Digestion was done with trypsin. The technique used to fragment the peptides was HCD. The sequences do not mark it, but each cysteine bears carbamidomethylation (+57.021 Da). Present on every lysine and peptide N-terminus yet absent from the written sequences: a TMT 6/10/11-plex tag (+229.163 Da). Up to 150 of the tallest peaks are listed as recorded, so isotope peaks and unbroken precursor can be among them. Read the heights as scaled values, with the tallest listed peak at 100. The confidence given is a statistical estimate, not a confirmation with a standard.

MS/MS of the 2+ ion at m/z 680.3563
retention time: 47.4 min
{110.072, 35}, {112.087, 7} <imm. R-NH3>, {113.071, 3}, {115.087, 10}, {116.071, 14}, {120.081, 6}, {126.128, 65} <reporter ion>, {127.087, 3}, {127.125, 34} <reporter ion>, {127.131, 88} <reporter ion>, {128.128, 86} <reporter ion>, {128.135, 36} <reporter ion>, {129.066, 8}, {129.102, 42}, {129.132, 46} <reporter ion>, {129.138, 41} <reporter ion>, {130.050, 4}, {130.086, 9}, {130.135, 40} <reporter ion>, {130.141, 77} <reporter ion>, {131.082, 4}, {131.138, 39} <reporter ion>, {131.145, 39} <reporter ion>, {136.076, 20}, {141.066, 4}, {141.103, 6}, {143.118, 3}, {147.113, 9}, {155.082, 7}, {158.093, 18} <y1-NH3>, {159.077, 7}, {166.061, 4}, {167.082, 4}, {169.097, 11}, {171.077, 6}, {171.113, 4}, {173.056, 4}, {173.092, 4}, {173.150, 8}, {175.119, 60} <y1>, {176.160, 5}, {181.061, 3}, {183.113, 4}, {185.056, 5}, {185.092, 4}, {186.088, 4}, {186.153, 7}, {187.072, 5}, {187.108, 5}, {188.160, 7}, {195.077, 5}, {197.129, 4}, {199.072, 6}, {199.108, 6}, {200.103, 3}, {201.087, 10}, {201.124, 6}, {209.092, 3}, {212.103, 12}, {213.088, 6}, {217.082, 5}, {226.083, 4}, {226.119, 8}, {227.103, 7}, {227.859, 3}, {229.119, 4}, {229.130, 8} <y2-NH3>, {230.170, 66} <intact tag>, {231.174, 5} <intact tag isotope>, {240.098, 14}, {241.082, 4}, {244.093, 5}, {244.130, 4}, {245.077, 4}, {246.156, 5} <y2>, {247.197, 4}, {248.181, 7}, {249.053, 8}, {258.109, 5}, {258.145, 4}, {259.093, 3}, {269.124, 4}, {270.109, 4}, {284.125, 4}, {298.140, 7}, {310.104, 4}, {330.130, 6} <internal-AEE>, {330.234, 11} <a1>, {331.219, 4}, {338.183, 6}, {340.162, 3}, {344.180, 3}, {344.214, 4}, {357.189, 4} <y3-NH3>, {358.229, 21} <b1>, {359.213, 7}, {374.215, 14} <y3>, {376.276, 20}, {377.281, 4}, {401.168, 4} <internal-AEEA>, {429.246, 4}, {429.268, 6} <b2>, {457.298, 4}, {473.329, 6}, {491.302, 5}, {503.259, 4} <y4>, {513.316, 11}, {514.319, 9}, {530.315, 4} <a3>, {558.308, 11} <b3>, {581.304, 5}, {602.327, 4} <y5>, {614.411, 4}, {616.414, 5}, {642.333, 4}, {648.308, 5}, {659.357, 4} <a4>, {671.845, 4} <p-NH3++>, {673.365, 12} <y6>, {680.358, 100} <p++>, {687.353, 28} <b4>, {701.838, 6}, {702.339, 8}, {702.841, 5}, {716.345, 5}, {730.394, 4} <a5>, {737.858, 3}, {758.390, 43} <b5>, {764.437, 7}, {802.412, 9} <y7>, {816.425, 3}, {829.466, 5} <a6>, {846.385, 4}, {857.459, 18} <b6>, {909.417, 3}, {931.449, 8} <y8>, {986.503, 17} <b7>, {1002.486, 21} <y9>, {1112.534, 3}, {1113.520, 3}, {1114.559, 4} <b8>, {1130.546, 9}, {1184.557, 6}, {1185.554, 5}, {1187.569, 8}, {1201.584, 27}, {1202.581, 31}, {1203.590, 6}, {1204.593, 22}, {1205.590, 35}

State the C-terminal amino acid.
Arginine (R).

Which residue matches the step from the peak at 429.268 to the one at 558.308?
They sit 129.040 apart, and that matches glutamate (E) (residue mass 129.043).

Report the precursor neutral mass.
1358.698 Da, where the mass equals 2 times (m/z − 1.00728).

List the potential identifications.
QAEEAVEQAR, probability 0.99

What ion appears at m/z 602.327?
Identity of m/z 602.327: y5 - the last 5 residues (VEQAR), charge 1+.